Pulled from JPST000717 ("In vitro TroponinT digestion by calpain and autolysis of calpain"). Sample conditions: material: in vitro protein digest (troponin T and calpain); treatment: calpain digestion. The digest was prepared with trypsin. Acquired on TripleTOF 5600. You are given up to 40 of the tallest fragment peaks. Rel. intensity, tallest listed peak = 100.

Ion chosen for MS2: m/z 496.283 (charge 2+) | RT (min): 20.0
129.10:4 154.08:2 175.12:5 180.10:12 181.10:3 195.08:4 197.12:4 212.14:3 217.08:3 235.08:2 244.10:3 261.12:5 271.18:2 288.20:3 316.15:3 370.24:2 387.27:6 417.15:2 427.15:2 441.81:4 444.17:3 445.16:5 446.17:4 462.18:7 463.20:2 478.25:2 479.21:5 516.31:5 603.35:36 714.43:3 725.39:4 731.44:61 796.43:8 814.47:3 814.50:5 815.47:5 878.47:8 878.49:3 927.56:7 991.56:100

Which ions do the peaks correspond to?
y2+ +LR 288.20, y3+ +V 387.27, y4+ +E 516.31, y5+ +S 603.35, y6+ +K 731.44, y7+ +M(+15.99) 878.47, b2+ +IM(+15.99) 261.12, y2-NH3+ 271.18, y3-NH3+ 370.24, precursor+ 991.56

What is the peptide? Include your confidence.
IM(+15.99)KSEVLR
ID confidence: 99%